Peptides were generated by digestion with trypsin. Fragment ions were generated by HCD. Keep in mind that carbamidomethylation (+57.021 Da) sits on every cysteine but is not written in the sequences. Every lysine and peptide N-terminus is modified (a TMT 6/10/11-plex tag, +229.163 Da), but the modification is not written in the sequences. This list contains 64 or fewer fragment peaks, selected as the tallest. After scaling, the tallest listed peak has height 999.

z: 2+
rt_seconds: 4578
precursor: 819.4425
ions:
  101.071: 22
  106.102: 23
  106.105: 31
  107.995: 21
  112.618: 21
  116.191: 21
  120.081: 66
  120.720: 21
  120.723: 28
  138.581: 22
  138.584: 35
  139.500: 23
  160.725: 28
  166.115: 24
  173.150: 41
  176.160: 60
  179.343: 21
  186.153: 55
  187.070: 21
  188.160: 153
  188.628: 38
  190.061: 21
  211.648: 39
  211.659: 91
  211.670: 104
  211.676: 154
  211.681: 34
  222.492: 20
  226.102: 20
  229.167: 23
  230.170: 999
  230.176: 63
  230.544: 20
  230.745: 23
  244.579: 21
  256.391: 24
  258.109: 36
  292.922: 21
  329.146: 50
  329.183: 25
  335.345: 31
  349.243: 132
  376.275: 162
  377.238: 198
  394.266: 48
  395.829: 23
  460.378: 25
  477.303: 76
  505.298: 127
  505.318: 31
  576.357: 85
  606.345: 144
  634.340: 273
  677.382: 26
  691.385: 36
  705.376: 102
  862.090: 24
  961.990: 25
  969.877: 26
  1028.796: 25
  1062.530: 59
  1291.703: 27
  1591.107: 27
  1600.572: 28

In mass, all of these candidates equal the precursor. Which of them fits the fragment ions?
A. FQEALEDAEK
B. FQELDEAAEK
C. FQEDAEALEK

A, that is, FQEALEDAEK.

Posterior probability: 99%
Ions assigned: y1 at 376.275, y2 at 505.318, y3 at 576.357, y4 at 691.385, b1 at 377.238, b2 at 505.298, b3 at 634.340, b4 at 705.376, b7 at 1062.530, a1 at 349.243, a2 at 477.303, a3 at 606.345, a4 at 677.382, internal QEA at 329.146, imm(Q) at 101.071, imm(F) at 120.081, tag ion at 230.170